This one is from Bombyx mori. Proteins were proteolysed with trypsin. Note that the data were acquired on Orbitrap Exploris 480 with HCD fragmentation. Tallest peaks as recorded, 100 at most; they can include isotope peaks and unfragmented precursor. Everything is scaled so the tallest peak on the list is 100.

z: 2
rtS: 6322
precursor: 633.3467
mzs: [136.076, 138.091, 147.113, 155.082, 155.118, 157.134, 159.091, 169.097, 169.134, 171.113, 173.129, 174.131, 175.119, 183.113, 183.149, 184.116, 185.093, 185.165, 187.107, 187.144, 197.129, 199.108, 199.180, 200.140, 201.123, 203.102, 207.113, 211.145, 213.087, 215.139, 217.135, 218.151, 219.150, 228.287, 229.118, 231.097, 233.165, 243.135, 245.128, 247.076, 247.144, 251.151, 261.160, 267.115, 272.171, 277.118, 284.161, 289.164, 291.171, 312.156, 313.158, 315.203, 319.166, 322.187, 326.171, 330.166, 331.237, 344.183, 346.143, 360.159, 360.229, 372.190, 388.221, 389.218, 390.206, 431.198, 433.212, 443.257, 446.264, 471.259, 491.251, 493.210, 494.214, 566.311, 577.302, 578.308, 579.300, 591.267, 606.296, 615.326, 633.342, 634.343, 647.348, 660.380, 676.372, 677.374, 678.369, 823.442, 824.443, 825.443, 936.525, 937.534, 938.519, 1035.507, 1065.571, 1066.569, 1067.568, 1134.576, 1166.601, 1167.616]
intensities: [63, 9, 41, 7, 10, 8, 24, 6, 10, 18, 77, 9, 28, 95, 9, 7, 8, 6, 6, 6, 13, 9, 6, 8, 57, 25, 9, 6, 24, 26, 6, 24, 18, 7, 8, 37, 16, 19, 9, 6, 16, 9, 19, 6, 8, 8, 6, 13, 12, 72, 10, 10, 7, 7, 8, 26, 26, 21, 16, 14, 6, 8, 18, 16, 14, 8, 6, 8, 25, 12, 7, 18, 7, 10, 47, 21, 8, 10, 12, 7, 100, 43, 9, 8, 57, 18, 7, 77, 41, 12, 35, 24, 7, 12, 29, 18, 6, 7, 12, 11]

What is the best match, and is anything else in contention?
VTELFVMDLAK
P(correct): 0.99

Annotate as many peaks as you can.
147.113 is y1, 218.151 is y2, 331.237 is y3, 446.264 is y4, 577.302 is y5, 676.372 is y6, 823.442 is y7, 936.525 is y8, 1065.571 is y9, 1166.601 is y10, 201.123 is b2, 330.166 is b3, 443.257 is b4, 200.140 is y2-H2O, 183.113 is b2-H2O, 312.156 is b3-H2O, 173.129 is a2, 633.342 is precursor++, 203.102 is internal TE-CO, 213.087 is internal TE-H2O, 215.139 is internal EL-CO, 219.150 is internal FV-CO, 229.118 is internal DL, 231.097 is internal TE, 233.165 is internal LF-CO, 243.135 is internal EL, 247.076 is internal MD, 247.144 is internal FV, 261.160 is internal LF, 326.171 is internal TEL-H2O, 344.183 is internal TEL, 346.143 is internal VMD, 360.159 is internal MDL, 360.229 is internal LFV, 372.190 is internal ELF-H2O, 390.206 is internal ELF, 431.198 is internal MDLA, 491.251 is internal TELF, 493.210 is internal FVMD, 174.131 is a2 M+1, 184.116 is b2-H2O M+1, 313.158 is b3-H2O M+1, 494.214 is internal FVMD M+1, 578.308 is y5 M+1, 677.374 is y6 M+1, 824.443 is y7 M+1, 825.443 is y7 M+2, 937.534 is y8 M+1, 1066.569 is y9 M+1, 1067.568 is y9 M+2

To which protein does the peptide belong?
Chromatin accessibility complex protein 1 (101740858, A0A8R1WHZ7), residues 41 to 51.

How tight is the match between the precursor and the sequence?
The computed m/z is 633.3441; the error is therefore +4.1 ppm.

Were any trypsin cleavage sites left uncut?
No.